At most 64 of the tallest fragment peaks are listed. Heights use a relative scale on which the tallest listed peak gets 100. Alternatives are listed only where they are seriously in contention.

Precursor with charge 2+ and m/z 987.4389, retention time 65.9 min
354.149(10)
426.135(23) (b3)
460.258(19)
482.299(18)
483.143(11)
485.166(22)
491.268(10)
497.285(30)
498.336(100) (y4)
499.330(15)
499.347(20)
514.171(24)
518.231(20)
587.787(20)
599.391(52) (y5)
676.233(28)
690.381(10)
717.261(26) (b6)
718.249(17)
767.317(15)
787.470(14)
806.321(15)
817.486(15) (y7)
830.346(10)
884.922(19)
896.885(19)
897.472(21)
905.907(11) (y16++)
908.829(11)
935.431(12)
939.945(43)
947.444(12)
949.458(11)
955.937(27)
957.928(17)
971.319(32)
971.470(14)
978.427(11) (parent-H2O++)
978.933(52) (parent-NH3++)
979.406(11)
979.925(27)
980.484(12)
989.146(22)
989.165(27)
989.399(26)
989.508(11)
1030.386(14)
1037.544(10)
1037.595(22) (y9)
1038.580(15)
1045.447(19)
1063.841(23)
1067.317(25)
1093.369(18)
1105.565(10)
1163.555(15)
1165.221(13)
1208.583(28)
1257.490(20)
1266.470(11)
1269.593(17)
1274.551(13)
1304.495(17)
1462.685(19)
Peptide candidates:
1. YM(+15.99)DSGFGM(+31.99)GYFATPLIR (prob. 40%)
Neutral mass: 1972.863 Da

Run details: The material is from Bos taurus. The sample: material: feces; setting: rewilded free-ranging herd, forest and coastal foraging; extract: microbial cell protein, in-gel tryptic digest. Protease: trypsin. These spectra were measured on timsTOF Pro.